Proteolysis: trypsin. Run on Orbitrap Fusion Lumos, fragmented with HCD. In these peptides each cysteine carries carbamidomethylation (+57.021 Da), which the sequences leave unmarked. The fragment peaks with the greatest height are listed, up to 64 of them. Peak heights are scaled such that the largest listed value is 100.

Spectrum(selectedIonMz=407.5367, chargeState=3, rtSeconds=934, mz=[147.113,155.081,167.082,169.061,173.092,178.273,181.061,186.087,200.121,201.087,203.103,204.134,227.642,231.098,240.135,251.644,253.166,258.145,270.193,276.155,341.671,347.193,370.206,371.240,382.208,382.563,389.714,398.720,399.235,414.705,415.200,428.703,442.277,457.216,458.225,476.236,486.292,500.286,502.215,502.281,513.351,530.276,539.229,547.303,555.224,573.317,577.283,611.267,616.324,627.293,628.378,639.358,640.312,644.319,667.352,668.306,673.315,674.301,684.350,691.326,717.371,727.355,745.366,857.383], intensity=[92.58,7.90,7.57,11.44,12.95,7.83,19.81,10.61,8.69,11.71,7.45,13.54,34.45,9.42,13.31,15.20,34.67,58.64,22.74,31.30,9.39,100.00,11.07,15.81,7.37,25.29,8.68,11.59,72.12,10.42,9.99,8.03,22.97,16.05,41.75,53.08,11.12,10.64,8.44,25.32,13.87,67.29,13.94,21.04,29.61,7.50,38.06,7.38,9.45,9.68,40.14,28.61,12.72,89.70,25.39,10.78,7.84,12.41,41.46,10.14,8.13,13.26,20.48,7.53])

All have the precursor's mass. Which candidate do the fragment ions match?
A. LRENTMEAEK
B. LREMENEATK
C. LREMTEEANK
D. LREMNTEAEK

D, sequence LREMNTEAEK.

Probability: 0.99
Annotated peaks: 147.113 [y1], 173.092 [int(EA-28)], 200.121 [b3^2], 201.087 [int(EA)], 203.103 [int(TE-28)], 231.098 [int(TE)], 253.166 [b2-17], 258.145 [y2-18], 270.193 [b2], 276.155 [y2], 347.193 [y3], 371.240 [a3], 382.208 [b3-17], 399.235 [b3], 428.703 [b7-18^2], 458.225 [y4-18], 476.236 [y4], 502.281 [a4], 530.276 [b4], 577.283 [y5], 616.324 [a5], 627.293 [b5-17], 644.319 [b5], 673.315 [y6-18], 674.301 [y6-17], 691.326 [y6], 717.371 [a6], 727.355 [b6-18], 745.366 [b6], 857.383 [b7-17]